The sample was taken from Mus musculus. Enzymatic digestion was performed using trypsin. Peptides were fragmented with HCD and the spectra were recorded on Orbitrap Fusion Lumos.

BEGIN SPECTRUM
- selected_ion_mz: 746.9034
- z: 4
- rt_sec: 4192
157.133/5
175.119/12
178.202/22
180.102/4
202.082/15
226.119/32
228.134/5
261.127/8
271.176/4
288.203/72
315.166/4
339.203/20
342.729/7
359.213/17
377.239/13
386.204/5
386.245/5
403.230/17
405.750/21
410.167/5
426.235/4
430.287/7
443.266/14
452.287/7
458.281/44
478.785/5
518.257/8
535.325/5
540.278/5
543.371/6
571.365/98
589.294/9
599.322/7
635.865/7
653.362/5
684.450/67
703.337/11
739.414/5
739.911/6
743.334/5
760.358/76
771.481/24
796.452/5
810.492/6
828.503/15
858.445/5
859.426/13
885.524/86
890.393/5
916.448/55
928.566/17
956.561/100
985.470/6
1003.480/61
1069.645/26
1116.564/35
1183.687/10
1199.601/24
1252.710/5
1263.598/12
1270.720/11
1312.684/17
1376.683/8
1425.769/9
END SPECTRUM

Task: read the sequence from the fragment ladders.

With m/z 746.9034 and charge 4+, the precursor has a neutral mass of 2983.584 Da.

Here is the y series, read from the C-terminus and starting from water plus a proton (19.018):
y1 175.119: +156.101 = R
y2 288.203: +113.084 = L/I
y3 403.230: +115.027 = D
y4 518.257: +115.027 = D
y5 589.294: +71.037 = A
y6 703.337: +114.043 = N
y7 760.358: +57.021 = G
y8 859.426: +99.068 = V
y9 916.448: +57.022 = G
y10 1003.480: +87.032 = S
y11 1116.564: +113.084 = L/I
y12 1263.598: +147.034 = M(+15.99)
y13 1376.683: +113.085 = L/I
Last y ion to whole peptide (MH+): 1607.91 = an open gap

b ions: N-terminus first, starting mass one proton (1.007):
b1 359.213: +358.206 = E with the terminal +229.16
b2 458.281: +99.068 = V
b3 571.365: +113.084 = L/I
b4 684.450: +113.085 = L/I
b5 771.481: +87.031 = S
b6 828.503: +57.022 = G
b7 885.524: +57.021 = G
b8 956.561: +71.037 = A
b9 1069.645: +113.084 = L/I
b10 1183.687: +114.042 = N
b11 1270.720: +87.033 = S

From b 1270.720, y 1376.683 and the neutral mass: 338.20 = an open gap

Sequence with mass gaps: (+229.16)-EVLLSGGALNS{338.20}LM(+15.99)LSGVGNADDLR. Each L may be isoleucine.

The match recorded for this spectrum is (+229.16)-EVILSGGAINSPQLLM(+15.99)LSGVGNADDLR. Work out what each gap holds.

PQL accounts for the 338.20 gap (calc. 338.195).
Peptide mass: 2983.585 Da (calculated).

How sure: confident
Fragment assignments: y1 +R (175.119), y2 +L (288.203), y3 +D (403.230), y4 +D (518.257), y5 +A (589.294), y6 +N (703.337), y7 +G (760.358), y8 +V (859.426), y9 +G (916.448), y10 +S (1003.480), y11 +L (1116.564), y12 +M(+15.99) (1263.598), y13 +L (1376.683), b1 +(+229.16)-E (359.213), b2 +V (458.281), b3 +I (571.365), b4 +L (684.450), b5 +S (771.481), b6 +G (828.503), b7 +G (885.524), b8 +A (956.561), b9 +I (1069.645), b10 +N (1183.687), b11 +S (1270.720), y2-NH3 (271.176), y3-NH3 (386.204), y7-NH3 (743.334), y10-H2O (985.470), y12-CH4SO (1199.601), y13-CH4SO (1312.684), y14-CH4SO (1425.769), b6-H2O (810.492), b11-H2O (1252.710), a2 (430.287), a3 (543.371), a8 (928.566), internal NS (202.082), internal PQ (226.119), internal IN (228.134), internal LM(+15.99) (261.127), internal INS (315.166), internal PQL (339.203), internal SPQL (426.235), internal PQLL (452.287), internal PQLLM(+15.99) (599.322)